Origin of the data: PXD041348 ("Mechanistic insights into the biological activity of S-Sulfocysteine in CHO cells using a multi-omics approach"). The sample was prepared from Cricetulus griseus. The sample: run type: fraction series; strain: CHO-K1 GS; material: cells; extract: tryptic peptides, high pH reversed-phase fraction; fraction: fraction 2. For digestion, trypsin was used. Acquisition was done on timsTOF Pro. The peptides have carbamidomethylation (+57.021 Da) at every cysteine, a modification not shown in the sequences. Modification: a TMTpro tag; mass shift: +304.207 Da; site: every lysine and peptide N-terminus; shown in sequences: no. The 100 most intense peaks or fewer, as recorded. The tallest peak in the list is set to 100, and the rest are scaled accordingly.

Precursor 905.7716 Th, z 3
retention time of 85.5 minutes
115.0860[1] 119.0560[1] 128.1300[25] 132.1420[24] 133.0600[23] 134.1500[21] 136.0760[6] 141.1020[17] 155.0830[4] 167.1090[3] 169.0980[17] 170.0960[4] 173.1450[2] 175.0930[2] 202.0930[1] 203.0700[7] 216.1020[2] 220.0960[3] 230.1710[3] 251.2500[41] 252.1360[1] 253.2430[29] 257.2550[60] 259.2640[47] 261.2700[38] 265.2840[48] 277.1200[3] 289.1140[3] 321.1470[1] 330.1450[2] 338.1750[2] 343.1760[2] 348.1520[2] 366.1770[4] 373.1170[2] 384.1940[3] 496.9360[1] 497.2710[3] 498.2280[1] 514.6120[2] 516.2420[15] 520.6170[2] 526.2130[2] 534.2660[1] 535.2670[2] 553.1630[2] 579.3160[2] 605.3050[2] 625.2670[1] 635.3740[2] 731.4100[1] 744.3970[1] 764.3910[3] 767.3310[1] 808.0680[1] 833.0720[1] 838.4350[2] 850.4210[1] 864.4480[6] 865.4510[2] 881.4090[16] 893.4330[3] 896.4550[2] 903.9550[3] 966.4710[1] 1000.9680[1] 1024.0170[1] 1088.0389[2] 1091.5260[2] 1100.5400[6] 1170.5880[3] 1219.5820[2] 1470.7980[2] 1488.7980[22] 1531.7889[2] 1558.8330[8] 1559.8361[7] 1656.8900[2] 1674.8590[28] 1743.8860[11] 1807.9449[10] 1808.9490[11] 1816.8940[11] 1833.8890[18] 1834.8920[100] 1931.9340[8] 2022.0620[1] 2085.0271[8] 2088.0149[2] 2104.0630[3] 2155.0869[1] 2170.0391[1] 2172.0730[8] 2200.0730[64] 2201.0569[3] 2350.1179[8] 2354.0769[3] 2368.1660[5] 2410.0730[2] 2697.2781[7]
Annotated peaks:
ion	m/z
y2	220.0960
y4	348.1520
y6	516.2420
y10	881.4090
b5	764.3910
b6	893.4330
b8	1488.7980
b10	1674.8590
b11	1834.8920
b12	1931.9340
b12++	966.4710
b15	2200.0730
b15++	1100.5400
b17	2368.1660
y2-NH3	203.0700
y4-H2O	330.1450
y6-H2O	498.2280
y9-NH3	767.3310
b8-H2O	1470.7980
b11-H2O	1816.8940
b15-H2O++	1091.5260
b17-H2O	2350.1179
a15	2172.0730
internal PPG	252.1360
internal PPGN	366.1770
internal DCP	373.1170
internal PPGNPA	534.2660
immonium Y	136.0760
reporter	128.1300
reporter	132.1420
reporter	134.1500
Peptide matches: {"AAMGEEYKADCPPGNPAAGSN": 0.99}
Mods: only the fixed ones
Calculated mass: 2714.2925 Da
Bonds covered: 9 of 20
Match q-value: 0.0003
Measured neutral mass: 2714.293 Da
Specificity: one end was not made by the enzyme